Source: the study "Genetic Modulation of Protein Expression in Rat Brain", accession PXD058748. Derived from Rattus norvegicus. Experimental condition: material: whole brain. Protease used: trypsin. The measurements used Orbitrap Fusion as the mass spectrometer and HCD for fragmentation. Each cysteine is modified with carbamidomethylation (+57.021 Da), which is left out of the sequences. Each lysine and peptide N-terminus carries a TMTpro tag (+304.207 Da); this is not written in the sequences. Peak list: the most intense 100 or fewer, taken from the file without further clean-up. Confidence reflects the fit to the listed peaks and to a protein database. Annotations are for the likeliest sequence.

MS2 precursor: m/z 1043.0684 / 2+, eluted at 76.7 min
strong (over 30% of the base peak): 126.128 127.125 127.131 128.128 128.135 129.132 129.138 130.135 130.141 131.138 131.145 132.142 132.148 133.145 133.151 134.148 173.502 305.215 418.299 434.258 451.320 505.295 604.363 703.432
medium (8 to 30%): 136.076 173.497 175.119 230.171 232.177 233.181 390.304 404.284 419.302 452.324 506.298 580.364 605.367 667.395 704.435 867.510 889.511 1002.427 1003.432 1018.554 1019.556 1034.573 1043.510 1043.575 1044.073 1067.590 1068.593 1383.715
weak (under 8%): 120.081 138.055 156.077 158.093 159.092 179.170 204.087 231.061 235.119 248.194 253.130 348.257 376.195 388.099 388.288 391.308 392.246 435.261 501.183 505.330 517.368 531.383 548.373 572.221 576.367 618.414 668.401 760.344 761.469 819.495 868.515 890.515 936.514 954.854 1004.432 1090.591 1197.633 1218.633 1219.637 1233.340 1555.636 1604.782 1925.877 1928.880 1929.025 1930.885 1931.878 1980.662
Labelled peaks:
126.128 → tag reporter
127.125 → tag reporter
127.131 → tag reporter
128.128 → tag reporter
128.135 → tag reporter
129.132 → tag reporter
129.138 → tag reporter
130.135 → tag reporter
130.141 → tag reporter
131.138 → tag reporter
131.145 → tag reporter
132.142 → tag reporter
132.148 → tag reporter
133.145 → tag reporter
133.151 → tag reporter
134.148 → tag reporter
159.092 → W immonium
305.215 → whole tag
434.258 → b1+
435.261 → b1+ M+1
451.320 → y1+
452.324 → y1+ M+1
505.295 → b2+
506.298 → b2+ M+1
576.367 → a3+
580.364 → y2+
604.363 → b3+
605.367 → b3+ M+1
667.395 → y3+
668.401 → y3+ M+1
703.432 → b4+
704.435 → b4+ M+1
867.510 → y5+
868.515 → y5+ M+1
889.511 → b5+
890.515 → b5+ M+1
1018.554 → b6+
1019.556 → b6+ M+1
1067.590 → y7+
1068.593 → y7+ M+1
1218.633 → b8+
1219.637 → b8+ M+1
Top candidate: EAVVWEAESLSEK
Confidence: firm
Modifications: only the fixed ones; Calculated monoisotopic mass: 2084.1287 Da; Bonds covered: 10 of 12; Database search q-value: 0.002; Precursor neutral mass: 2084.122 Da; Order taken from the database: A7-E8, S9-L10